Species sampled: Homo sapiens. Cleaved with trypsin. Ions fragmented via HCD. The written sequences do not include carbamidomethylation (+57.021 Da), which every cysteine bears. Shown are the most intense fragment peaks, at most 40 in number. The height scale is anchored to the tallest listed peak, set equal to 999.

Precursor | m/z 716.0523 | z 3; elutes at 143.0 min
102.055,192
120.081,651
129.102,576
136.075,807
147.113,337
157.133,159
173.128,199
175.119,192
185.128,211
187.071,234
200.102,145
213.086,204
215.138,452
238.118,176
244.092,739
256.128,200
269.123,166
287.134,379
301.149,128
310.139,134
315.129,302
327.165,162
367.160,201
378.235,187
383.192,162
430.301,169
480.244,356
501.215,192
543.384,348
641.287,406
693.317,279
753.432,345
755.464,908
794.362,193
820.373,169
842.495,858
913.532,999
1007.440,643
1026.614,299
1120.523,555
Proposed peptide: ADGAPSAAPPDGLLASPDLGLLK [confident]
Chemical formula: C95H156N24O32
Calculated monoisotopic mass: 2145.1317 Da
Share of listed intensity explained: 73%
Species: Homo sapiens
Residues the ladder does not order: A1-D2, P5-A8, P9-G12, P17-D18, G20-L22
Matched peaks: 129.102: y1-H2O, 147.113: y1, 157.133: int(LA-CO), 185.128: int(LA), 187.071: b2, 213.086: int(PD), 238.118: int(APS-H2O), 244.092: b3, 256.128: int(APS), 287.134: a4, 310.139: int(PPD), 315.129: b4, 327.165: int(APSA), 367.160: int(PPDG), 378.235: y7²⁺, 383.192: int(PDGL), 430.301: y4, 480.244: int(PPDGL), 543.384: y5, 641.287: b8, 753.432: y15²⁺, 755.464: y7, 842.495: y8, 913.532: y9, 1007.440: b12, 1026.614: y10, 1120.523: b13